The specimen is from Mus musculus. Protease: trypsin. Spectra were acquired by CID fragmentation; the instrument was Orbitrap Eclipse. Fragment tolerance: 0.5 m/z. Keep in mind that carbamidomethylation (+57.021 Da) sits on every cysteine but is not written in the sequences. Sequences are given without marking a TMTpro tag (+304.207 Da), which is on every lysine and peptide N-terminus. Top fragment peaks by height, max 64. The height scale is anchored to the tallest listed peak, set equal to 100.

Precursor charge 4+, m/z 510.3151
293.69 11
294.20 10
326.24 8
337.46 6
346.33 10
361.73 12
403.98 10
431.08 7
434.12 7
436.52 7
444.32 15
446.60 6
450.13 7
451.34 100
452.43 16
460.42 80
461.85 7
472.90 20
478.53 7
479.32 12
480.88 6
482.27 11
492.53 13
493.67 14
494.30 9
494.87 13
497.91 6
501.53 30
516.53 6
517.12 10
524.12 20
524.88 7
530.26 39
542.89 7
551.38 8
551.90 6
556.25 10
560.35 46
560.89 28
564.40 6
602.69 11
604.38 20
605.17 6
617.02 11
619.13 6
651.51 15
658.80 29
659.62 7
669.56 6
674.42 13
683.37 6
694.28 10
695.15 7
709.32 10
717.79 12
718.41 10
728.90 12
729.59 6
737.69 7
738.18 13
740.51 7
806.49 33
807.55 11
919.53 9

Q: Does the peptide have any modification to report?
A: The answer is no.

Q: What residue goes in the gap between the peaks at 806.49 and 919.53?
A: The two peaks differ by 113.04; this matches leucine or isoleucine (L/I), residue mass 113.08.

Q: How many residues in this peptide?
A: Its length is 14 residues.

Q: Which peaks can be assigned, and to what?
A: y1 at 451.34 | b6^2 at 460.42 | y8^2 at 560.35 | b5 at 806.49 | b10^2 at 658.80 | b3 at 604.38 | y1 isotope at 452.43 | y3 at 651.51 | y10^2 at 674.42 | b12^2 at 738.18 | y4^2 at 361.73 | b9^2 at 602.69 | b5 isotope at 807.55 | y9^2 at 617.02 | b11^2 at 694.28 | b7^2 at 517.12 | y11^2 at 718.41 | b6 at 919.53 | y2 at 564.40

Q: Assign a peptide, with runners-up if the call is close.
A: ISVSDLINGIASLK, 99%

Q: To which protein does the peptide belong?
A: Leukocyte surface antigen CD47 (Cd47, Q61735), residues 86 to 99.

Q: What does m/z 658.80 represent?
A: For m/z 658.80, the assignment is b10^2: the first 10 residues (ISVSDLINGI), charge 2+.

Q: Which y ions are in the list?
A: y1, y2, y3, y4, y8, y9, y10 and y11.

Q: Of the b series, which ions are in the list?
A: b3, b5, b6, b7, b9, b10, b11 and b12.